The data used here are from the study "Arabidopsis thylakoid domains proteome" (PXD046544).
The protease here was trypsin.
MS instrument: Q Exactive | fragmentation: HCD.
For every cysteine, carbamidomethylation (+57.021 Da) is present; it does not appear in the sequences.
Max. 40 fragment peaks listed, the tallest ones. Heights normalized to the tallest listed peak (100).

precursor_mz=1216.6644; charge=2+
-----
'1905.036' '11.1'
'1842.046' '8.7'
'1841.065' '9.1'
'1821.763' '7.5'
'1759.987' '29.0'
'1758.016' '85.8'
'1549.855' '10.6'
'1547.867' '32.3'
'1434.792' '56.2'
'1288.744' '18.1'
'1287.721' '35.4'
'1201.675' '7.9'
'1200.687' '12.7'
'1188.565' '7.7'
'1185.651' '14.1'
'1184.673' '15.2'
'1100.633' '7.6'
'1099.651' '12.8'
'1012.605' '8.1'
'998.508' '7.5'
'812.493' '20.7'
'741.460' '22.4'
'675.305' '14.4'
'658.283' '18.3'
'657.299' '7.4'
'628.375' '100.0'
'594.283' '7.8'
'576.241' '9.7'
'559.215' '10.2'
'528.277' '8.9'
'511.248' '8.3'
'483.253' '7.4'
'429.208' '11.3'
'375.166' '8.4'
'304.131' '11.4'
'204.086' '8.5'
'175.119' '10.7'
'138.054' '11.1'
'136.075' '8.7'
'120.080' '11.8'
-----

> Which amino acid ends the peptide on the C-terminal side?
R, that is, arginine.

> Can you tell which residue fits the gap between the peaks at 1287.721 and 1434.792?
Gap 147.071: phenylalanine (F), residue mass 147.068.

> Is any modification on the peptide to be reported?
Yes, the peptide is modified: oxidation on M7.

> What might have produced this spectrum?
VNSAGVM(ox)PIIFSTSSLALPATLAR [very high]

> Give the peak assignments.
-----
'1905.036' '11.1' y18
'1842.046' '8.7' n/a
'1841.065' '9.1' n/a
'1821.763' '7.5' n/a
'1759.987' '29.0' n/a
'1758.016' '85.8' y17
'1549.855' '10.6' n/a
'1547.867' '32.3' y15
'1434.792' '56.2' y14
'1288.744' '18.1' n/a
'1287.721' '35.4' y13
'1201.675' '7.9' n/a
'1200.687' '12.7' y12
'1188.565' '7.7' n/a
'1185.651' '14.1' n/a
'1184.673' '15.2' n/a
'1100.633' '7.6' n/a
'1099.651' '12.8' y11
'1012.605' '8.1' y10
'998.508' '7.5' n/a
'812.493' '20.7' y8
'741.460' '22.4' y7
'675.305' '14.4' b7
'658.283' '18.3' b7-17
'657.299' '7.4' b7-18
'628.375' '100.0' y6
'594.283' '7.8' n/a
'576.241' '9.7' n/a
'559.215' '10.2' n/a
'528.277' '8.9' b6
'511.248' '8.3' b6-17
'483.253' '7.4' n/a
'429.208' '11.3' b5
'375.166' '8.4' int. AGVM(ox)
'304.131' '11.4' int. GVM(ox)
'204.086' '8.5' n/a
'175.119' '10.7' y1
'138.054' '11.1' n/a
'136.075' '8.7' n/a
'120.080' '11.8' imm. F
-----

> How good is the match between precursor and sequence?
Theoretical m/z = 1216.6645, thus error = -0.1 ppm.

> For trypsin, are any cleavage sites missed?
Missed sites: 0.

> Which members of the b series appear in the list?
b5, b6 and b7.

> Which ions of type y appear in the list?
y1, y6, y7, y8, y10, y11, y12, y13, y14, y15, y17 and y18.